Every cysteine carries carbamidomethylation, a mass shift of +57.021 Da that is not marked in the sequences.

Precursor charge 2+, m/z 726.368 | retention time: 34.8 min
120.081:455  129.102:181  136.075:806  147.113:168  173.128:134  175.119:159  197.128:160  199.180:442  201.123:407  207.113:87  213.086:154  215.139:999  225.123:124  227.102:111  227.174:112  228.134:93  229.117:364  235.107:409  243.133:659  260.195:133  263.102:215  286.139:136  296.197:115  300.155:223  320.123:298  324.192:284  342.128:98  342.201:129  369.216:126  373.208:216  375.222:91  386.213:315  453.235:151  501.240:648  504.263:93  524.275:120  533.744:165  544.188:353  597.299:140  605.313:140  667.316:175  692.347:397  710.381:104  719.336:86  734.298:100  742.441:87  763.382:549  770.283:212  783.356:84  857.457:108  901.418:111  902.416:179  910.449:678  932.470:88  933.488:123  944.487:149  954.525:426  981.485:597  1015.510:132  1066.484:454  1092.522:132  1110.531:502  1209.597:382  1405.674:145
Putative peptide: EIVEAFASTEDLK, probability 99%
Elemental formula: C64H102N14O24; Theoretical neutral mass: 1450.7191 Da; Explained intensity: 49%; Order not shown by the fragments: E1-I2
Fragment annotation: {"imm. F": 120.081, "y1-H2O": 129.102, "y1": 147.113, "internal-VE-CO": 201.123, "a2": 215.139, "b2-H2O": 225.123, "internal-VE": 229.117, "b2": 243.133, "y2": 260.195, "internal-VEA": 300.155, "b3-H2O": 324.192, "b3": 342.201, "y3": 375.222, "b4-H2O": 453.235, "y4": 504.263, "b5-H2O": 524.275, "y5": 605.313, "y6": 692.347, "y7": 763.382, "y8": 910.449, "y9": 981.485, "y10-H2O": 1092.522, "y10": 1110.531, "y11": 1209.597}

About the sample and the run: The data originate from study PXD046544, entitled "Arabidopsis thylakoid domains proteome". The sample originates from Arabidopsis thaliana. The sample: strain: Col-0; genotype: wild type; material: thylakoid stroma lamellae fraction. The proteins underwent trypsin digestion. Run on Q Exactive, fragmented with HCD.